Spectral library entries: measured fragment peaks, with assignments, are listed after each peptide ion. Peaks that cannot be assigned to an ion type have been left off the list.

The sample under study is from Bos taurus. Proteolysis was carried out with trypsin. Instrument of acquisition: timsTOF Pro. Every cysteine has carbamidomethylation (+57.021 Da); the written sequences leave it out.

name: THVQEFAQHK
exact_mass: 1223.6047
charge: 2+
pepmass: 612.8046
mz: [239.111,338.182,394.220,398.187,412.231,483.266,553.280,562.281,595.276,630.336,742.341,759.376,870.416,887.429,941.447,986.493]
intensity: [37,40,27,39,16,22,25,86,100,43,63,31,43,85,51,82]
ann: ["b2","b3","y3-18","b7-18(2+)","y3","y4","y9-18(2+)","y9(2+)","b5","y5","b6","y6","y7-17","y7","b8","y8"]
ID confidence: near certain

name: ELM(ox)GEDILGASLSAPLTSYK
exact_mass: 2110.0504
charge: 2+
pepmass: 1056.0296
mz: [372.157,397.213,498.254,548.236,576.228,691.264,708.391,779.430,786.332,804.338,866.459,899.419,917.419,974.454,1045.485,1066.568,1137.593,1194.629,1268.635,1307.716,2111.045]
intensity: [4,4,13,4,3,17,25,12,13,15,13,4,10,4,7,5,11,22,3,5,100]
ann: ["b3-18","y3","y4","a5","b5","b6","y6","y7","b7-18","b7","y8","b8-18","b8","b9","b10","y10","y11","y12","b13-64","y13","precursor"]
ID confidence: near certain

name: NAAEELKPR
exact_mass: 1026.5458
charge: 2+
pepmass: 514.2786
mz: [272.168,383.243,400.264,421.733,625.376,642.388,753.422,771.430,825.453,842.471,913.499]
intensity: [4,32,7,15,8,84,30,97,24,100,10]
ann: ["y2","y3-17","y3","y7(2+)","y5-17","y5","y6-18","y6","y7-17","y7","y8"]
ID confidence: near certain

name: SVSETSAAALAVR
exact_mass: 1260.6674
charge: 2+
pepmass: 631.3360
mz: [274.140,345.216,529.341,600.377,671.411,758.445,859.490,988.527,1075.569]
intensity: [6,13,48,77,32,100,58,16,20]
ann: ["b3","y3","y5","y6","y7","y8","y9","y10","y11"]
ID confidence: near certain